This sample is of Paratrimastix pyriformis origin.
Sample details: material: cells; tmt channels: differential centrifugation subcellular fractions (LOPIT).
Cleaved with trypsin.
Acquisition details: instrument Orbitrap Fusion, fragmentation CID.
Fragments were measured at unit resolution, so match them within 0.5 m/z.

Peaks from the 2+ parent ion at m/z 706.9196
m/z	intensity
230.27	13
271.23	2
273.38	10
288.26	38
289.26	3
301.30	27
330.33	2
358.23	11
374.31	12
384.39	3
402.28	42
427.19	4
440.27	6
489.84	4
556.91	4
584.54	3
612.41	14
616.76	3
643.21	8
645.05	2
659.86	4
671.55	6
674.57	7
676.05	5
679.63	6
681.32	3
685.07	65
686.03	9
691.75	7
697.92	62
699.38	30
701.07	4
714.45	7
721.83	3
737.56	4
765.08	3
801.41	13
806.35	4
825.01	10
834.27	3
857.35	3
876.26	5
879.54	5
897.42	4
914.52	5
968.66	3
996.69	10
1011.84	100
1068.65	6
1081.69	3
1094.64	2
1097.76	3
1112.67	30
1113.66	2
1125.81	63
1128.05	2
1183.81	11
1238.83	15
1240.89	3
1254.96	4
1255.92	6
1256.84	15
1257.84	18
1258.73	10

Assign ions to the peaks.
288.26 = y2+ | 714.45 = y6+ | 801.41 = y7+ | 914.52 = y8+ | 1011.84 = y9+ | 1112.67 = y10+ | 556.91 = y10++ | 301.30 = b1+ | 402.28 = b2+ | 612.41 = b4+ | 699.38 = b5+ | 996.69 = b8+ | 1125.81 = b9+ | 1238.83 = b10+ | 271.23 = y2-NH3+ | 1094.64 = y10-H2O+ | 384.39 = b2-H2O+ | 879.54 = b7-H2O+ | 273.38 = a1+ | 374.31 = a2+ | 584.54 = a4+ | 671.55 = a5+ | 968.66 = a8+ | 1097.76 = a9+ | 697.92 = prec-H2O++ | 1113.66 = y10+ 13C

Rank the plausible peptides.
  (tmt)-ATPLSPTVELR | 99%

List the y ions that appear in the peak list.
y2, y6, y7, y8, y9 and y10.

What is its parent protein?
DNA sliding clamp PCNA (PAPYR_8412, A0ABQ8UAP4), residues 217 to 227.